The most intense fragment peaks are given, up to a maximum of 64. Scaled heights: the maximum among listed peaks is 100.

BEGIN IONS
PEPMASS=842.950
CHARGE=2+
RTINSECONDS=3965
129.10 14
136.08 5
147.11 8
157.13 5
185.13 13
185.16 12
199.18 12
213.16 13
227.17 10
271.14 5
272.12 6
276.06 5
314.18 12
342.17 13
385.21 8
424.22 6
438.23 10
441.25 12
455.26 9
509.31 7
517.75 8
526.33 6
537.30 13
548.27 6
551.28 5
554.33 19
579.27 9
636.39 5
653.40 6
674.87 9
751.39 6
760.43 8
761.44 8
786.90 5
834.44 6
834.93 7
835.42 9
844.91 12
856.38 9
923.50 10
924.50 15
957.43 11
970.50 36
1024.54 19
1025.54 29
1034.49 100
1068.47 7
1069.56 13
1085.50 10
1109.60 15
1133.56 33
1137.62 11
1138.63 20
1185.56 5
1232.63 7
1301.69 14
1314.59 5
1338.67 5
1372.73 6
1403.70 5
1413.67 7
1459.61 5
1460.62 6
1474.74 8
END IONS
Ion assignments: 147.11 [y1]; 760.43 [y7]; 923.50 [y8]; 1024.54 [y9]; 1137.62 [y10]; 185.13 [b2]; 314.18 [b3]; 385.21 [b4]; 548.27 [b5]; 129.10 [y1-H2O]; 157.13 [a2]; 834.44 [prec-NH3++]; 136.08 [imm. Y]
Peptide: IAEAYLTYAEASVRK
ID confidence: 90%
Other possibilities: n/a
Modifications: none; Explained intensity: 17%; Bond coverage: 8 of 14; Precursor neutral mass: 1683.885 Da; Stretches of unproven order: I1-A2, A9-R14

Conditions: Proteolysis was carried out with trypsin. Spectra were recorded on Orbitrap Exploris 480 using HCD fragmentation.